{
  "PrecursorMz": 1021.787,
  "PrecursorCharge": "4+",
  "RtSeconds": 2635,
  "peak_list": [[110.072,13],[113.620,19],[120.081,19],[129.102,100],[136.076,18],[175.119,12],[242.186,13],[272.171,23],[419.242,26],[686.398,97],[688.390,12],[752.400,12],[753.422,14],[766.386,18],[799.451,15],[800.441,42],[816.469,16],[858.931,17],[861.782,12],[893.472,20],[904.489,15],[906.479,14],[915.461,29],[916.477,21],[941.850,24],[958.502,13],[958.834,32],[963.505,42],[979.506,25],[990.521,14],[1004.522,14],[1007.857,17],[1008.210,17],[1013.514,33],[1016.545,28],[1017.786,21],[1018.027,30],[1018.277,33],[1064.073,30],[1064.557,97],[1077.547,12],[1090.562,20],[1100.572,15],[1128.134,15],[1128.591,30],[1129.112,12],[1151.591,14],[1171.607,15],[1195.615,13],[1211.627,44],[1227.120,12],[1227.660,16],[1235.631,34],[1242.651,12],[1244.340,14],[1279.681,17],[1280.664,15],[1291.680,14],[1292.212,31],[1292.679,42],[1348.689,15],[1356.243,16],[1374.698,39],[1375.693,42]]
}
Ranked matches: {"KNLFANKSPEGSEQWLKPWVELKYFTYNPAVFPR": "high"}
Molecular formula: C195H283N47O50; Explained intensity: 46%; Bonds covered: 15 of 33; Source protein: PUA domain containing protein (Amuc_1818, B2UN25); Residues: 32-65; Organism: Akkermansia muciniphila; Measured neutral mass: 4083.119 Da; Order taken from the database: K1-N6, S8-W15, P18-L22, P29-V31
Explained peaks: y1 175.12, y2 272.17, y3 419.24, y6 686.40, y7 800.44, y8 963.51, y9 1064.56, y10 1211.63, y11 1374.70, y17 2+ 1064.07, y18 3+ 752.40, b6 688.39, b7 816.47, b15 2+ 858.93, b16 2+ 915.46, b17 2+ 979.51, b22 2+ 1291.68, b24 3+ 958.50, b7-NH3 799.45, int(LK) 242.19, F immonium 120.08, Y immonium 136.08, b24 3+ iso1 958.83, y11 iso1 1375.69

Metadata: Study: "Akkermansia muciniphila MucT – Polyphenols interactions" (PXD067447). Species sampled: Akkermansia muciniphila ATCC BAA-835. Cleaved with trypsin. Recorded with HCD fragmentation (instrument: Orbitrap Exploris 480).